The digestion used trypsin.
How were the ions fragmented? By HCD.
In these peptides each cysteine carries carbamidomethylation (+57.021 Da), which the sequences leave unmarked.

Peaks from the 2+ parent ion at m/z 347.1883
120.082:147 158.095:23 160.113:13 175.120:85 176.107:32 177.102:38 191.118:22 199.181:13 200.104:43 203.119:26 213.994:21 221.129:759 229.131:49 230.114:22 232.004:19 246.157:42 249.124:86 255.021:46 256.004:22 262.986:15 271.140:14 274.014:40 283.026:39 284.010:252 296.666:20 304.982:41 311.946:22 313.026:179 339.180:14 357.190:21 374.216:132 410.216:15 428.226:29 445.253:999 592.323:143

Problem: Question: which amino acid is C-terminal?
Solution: Arginine, symbol R.

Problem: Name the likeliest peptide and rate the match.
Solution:
1) TFAQAR - 99%

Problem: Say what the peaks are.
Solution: 120.082 (Imm-F), 158.095 (y_1-NH3), 175.120 (y_1), 200.104 (internal-AQ), 221.129 (a_2), 229.131 (y_2-NH3), 246.157 (y_2), 249.124 (b_2), 271.140 (internal-AQA), 296.666 (y_5 2+), 357.190 (y_3-NH3), 374.216 (y_3), 428.226 (y_4-NH3), 445.253 (y_4), 592.323 (y_5)

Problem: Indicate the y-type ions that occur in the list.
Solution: y1, y2, y3, y4 and y5.

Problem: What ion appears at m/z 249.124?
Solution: The ion b_2 gives the peak at m/z 249.124; it corresponds to the first 2 residues (TF), charge 1+.

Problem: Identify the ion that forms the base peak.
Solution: At m/z 445.253: y_4, corresponding to the last 4 residues (AQAR), charge 1+.